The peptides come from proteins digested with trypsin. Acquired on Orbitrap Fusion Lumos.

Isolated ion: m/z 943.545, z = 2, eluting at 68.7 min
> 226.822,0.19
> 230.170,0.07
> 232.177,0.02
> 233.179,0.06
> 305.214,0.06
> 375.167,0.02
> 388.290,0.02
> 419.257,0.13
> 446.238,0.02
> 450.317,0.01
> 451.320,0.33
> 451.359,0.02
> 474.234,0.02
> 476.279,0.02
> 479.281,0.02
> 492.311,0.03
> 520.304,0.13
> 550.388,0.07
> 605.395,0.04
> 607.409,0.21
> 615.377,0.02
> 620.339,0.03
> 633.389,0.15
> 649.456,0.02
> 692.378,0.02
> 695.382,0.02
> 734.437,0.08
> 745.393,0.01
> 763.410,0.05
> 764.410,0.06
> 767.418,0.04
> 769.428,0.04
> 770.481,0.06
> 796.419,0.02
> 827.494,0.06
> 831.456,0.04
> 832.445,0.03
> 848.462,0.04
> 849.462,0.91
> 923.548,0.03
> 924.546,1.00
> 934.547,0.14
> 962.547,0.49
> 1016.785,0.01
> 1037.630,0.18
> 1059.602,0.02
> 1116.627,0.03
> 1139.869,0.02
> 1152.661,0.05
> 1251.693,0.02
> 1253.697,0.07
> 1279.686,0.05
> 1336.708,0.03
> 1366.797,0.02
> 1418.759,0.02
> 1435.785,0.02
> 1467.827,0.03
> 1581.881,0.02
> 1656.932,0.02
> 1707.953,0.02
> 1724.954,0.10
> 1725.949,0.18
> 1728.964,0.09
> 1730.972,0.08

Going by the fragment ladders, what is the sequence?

The precursor ion at m/z 943.545 carries charge 2+, so its neutral mass is 1885.075 Da.

With water plus a proton (19.018) as the starting point, the y ladder from the C-terminus reads:
y1 451.320: +432.302 = K(+304.21)
y2 550.388: +99.068 = V
y3 607.409: +57.021 = G
y5 827.494: +220.085 = a gap (could be G + Y, in either order)
y6 924.546: +97.052 = P
y7 1037.630: +113.084 = L/I
y8 1152.661: +115.031 = D
y9 1253.697: +101.036 = T
y10 1366.797: +113.100 = L/I
y11 1467.827: +101.030 = T
Difference between MH+ and the last y ion: 418.26 = N with the terminal +304.21

Series: b; read from: N-terminus; start: a proton (1.007):
b1 419.257: +418.250 = N with the terminal +304.21
b2 520.304: +101.047 = T
b3 633.389: +113.085 = L/I
b4 734.437: +101.048 = T
b5 849.462: +115.025 = D
b6 962.547: +113.085 = L/I
b7 1059.602: +97.055 = P
b8 1116.627: +57.025 = G
b9 1279.686: +163.059 = Y
b10 1336.708: +57.022 = G
b11 1435.785: +99.077 = V
From the last b ion to the whole peptide (MH+ - H2O): 432.29 = K(+304.21)

Result: (tmtpro)-NTLTDIPGYGVK(tmtpro), 1885.081 Da (calculated). These steps cannot tell L from I.

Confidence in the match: secure
Fragment matches: {"451.320": "y1+", "550.388": "y2+", "607.409": "y3+", "827.494": "y5+", "924.546": "y6+", "1037.630": "y7+", "1152.661": "y8+", "1253.697": "y9+", "1366.797": "y10+", "1467.827": "y11+", "419.257": "b1+", "520.304": "b2+", "633.389": "b3+", "734.437": "b4+", "849.462": "b5+", "962.547": "b6+", "1059.602": "b7+", "1116.627": "b8+", "1279.686": "b9+", "1336.708": "b10+", "1435.785": "b11+", "615.377": "b3-H2O+", "831.456": "b5-H2O+", "1418.759": "b11-NH3+", "492.311": "a2+", "605.395": "a3+", "1251.693": "a9+", "934.547": "p-H2O++", "375.167": "internal PGYG", "474.234": "internal PGYGV", "305.214": "intact tag"}